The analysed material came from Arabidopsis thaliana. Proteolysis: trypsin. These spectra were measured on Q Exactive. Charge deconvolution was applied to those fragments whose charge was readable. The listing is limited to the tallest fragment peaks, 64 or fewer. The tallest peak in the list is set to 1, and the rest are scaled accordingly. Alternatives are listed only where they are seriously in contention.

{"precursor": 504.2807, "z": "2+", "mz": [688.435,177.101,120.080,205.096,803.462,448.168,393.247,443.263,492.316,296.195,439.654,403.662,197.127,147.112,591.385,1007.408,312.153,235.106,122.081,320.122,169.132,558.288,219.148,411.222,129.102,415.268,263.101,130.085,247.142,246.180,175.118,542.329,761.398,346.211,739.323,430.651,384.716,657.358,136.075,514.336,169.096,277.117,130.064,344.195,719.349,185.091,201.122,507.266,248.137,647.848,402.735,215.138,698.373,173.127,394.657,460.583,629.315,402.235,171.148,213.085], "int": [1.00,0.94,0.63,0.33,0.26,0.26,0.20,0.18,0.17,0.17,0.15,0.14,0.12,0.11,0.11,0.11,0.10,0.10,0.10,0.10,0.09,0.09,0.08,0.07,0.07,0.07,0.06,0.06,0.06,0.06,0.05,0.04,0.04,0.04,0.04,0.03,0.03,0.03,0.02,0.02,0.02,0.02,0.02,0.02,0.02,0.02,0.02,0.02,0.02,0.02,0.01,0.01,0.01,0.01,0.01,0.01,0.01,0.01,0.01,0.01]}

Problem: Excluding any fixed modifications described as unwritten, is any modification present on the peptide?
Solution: No modifications to list.

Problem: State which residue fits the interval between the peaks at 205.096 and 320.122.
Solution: That is a gap of 115.026, so it matches aspartate (D) (residue mass 115.027).

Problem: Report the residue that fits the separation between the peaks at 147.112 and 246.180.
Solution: For a gap of 99.068, the match is valine (V), with residue mass 99.068.

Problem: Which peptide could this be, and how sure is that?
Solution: GFDPVVFVK - 99%

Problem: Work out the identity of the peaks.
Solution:
y1: 147.112
y2: 246.180
y3: 393.247
y4: 492.316
y5: 591.385
y5^2: 296.195
y6: 688.435
y7: 803.462
y7^2: 402.235
b2: 205.096
b3: 320.122
y1-H2O: 129.102
y1-NH3: 130.085
a2: 177.101
PV-CO internal: 169.132
DP-CO internal: 185.091
PV internal: 197.127
DP internal: 213.085
VF-CO internal: 219.148
FD-CO internal: 235.106
VF internal: 247.142
FD internal: 263.101
DPV internal: 312.153
VVF internal: 346.211
DPVV internal: 411.222
PVVF internal: 443.263
PVVFV internal: 542.329
immonium F: 120.080

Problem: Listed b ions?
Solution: b2 and b3.

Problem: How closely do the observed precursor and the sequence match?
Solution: The mass error is -1.9 ppm, as the calculated m/z is 504.2817.

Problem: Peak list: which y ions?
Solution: y1, y2, y3, y4, y5, y6 and y7.